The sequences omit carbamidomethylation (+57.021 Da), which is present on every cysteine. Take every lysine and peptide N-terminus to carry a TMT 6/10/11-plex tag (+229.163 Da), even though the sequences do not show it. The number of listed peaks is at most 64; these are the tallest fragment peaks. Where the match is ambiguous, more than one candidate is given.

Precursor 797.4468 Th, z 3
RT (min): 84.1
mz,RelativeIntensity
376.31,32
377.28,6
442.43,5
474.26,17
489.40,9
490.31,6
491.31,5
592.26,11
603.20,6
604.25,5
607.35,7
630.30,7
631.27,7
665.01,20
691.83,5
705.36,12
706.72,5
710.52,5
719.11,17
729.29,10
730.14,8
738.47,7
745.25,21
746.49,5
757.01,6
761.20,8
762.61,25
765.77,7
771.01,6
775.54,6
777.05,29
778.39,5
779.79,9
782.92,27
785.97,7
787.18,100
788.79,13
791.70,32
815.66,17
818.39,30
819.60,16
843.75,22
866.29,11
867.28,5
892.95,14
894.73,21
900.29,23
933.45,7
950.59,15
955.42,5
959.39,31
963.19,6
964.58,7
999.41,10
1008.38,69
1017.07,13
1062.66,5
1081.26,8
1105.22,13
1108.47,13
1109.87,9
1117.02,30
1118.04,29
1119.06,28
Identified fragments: 376.31 -> y1 +K, 592.26 -> y3 +TD, 705.36 -> y4 +I, 818.39 -> y5 +I, 933.45 -> y6 +D, 1062.66 -> y7 +E, 710.52 -> y8++ +K, 815.66 -> y10++ +PI, 866.29 -> y11++ +T, 894.73 -> y12++ +G, 959.39 -> y13++ +E, 603.20 -> b3 +EDE, 761.20 -> b5 +GT, 665.01 -> b8++ +PIK, 729.29 -> b9++ +E, 787.18 -> b10++ +D, 843.75 -> b11++ +I, 900.29 -> b12++ +I, 1008.38 -> b14++ +TD, 791.70 -> prec-H2O+++, 377.28 -> y1 isotope
ID: EDEGTPIKEDIITDK
ID confidence: secure, 99%
PTMs: only the fixed ones
Monoisotopic mass: 2389.3197 Da
Intensity explained: 49%
Bonds covered: 11 of 14
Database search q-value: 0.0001
Protein: Sodium channel protein type 2 subunit alpha (Scn2a, B1AWN6)
Organism: Mus musculus
Measured neutral mass: 2389.319 Da

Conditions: Taxon: Mus musculus. The peptides result from digestion with trypsin. Acquired with CID fragmentation. Fragments were measured at unit resolution, so match them within 0.5 m/z.